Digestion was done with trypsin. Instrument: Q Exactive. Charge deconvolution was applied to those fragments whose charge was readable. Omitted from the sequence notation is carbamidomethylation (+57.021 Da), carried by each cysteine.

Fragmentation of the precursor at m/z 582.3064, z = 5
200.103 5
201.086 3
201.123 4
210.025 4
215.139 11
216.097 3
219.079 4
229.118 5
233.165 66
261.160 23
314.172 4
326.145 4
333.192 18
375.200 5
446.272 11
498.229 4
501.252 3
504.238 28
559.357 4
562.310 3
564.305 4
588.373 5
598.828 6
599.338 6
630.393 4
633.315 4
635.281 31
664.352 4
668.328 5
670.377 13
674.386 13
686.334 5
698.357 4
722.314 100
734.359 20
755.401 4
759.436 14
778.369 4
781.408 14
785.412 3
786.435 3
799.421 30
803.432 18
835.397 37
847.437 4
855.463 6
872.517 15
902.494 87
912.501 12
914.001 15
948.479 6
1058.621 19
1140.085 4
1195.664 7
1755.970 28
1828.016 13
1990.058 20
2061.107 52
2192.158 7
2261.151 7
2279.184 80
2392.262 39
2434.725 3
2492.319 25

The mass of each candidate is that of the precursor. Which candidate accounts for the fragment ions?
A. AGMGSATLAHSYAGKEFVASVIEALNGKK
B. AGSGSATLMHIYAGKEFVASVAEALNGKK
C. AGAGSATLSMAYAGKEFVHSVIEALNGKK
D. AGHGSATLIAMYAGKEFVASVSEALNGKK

Candidate C, AGAGSATLSMAYAGKEFVHSVIEALNGKK.

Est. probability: 99%
Explained peaks: y4 (446.272) | y5 (559.357) | y6 (630.393) | y7 (759.436) | y8 (872.517) | y10 (1058.621) | y11 (1195.664) | y16 (1755.970) | y17²⁺ (914.001) | y18 (1990.058) | y19 (2061.107) | y20 (2192.158) | y21 (2279.184) | y21²⁺ (1140.085) | y22 (2392.262) | y24³⁺ (855.463) | b3 (200.103) | y21-H2O (2261.151) | b5-H2O (326.145) | b7-H2O (498.229) | int(AGS) (216.097) | int(IEA) (314.172)